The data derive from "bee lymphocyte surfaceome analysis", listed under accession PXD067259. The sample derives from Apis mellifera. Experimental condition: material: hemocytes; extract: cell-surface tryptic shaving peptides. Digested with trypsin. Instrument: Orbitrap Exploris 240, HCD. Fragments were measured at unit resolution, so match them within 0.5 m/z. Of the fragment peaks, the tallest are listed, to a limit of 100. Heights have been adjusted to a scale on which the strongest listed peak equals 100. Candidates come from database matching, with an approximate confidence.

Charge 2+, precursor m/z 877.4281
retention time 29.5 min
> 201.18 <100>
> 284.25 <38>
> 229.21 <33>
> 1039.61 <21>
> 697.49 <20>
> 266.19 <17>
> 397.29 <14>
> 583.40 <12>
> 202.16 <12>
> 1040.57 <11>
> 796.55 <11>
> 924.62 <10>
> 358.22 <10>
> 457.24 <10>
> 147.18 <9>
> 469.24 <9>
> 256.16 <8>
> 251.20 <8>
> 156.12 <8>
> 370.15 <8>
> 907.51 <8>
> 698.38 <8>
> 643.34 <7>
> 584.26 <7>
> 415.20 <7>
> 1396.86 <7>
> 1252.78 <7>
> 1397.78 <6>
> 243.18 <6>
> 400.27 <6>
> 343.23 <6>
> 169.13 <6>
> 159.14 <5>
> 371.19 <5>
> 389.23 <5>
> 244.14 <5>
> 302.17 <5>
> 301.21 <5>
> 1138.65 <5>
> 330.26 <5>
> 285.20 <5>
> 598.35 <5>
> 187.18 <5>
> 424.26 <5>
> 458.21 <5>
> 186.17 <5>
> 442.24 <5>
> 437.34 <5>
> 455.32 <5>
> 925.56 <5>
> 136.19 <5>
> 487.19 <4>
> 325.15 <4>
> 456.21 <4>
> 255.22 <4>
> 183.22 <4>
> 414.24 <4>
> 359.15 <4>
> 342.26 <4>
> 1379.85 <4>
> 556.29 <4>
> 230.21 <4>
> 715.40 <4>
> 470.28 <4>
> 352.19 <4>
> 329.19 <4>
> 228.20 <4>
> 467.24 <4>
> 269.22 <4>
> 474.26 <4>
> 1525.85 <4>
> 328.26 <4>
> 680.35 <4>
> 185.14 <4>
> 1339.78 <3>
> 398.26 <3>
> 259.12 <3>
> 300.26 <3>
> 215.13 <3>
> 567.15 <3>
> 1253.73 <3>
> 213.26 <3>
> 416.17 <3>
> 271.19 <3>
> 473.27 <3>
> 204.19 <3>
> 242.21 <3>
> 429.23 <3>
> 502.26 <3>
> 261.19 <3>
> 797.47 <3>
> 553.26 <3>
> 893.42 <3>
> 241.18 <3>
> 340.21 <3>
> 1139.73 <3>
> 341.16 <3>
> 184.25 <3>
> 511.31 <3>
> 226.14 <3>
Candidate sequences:
#1 DIEGSNVDQVNWLHK	high, 99%
Modifications: none | Theoretical neutral mass: 1752.8431 Da | Error: -0.8 ppm | Explained intensity: 54% | Bond coverage: 12 of 14 | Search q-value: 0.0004 | Precursor neutral mass: 1752.842 Da
Explained peaks: 147.18: y1 +K; 284.25: y2 +H; 583.40: y4 +WL; 697.49: y5 +N; 796.55: y6 +V; 924.62: y7 +Q; 1039.61: y8 +D; 1138.65: y9 +V; 1252.78: y10 +N; 1339.78: y11 +S; 1396.86: y12 +G; 1525.85: y13 +E; 229.21: b2 +DI; 358.22: b3 +E; 415.20: b4 +G; 502.26: b5 +S; 715.40: b7 +NV; 266.19: y2-18; 907.51: y7-17; 340.21: b3-18; 598.35: b6-18; 201.18: a2; 330.26: a3; 474.26: a5; 397.29: y3 or b4-18; 159.14: Imm-W; 797.47: y6+i; 925.56: y7+i; 1139.73: y9+i; 1253.73: y10+i; 1397.78: y12+i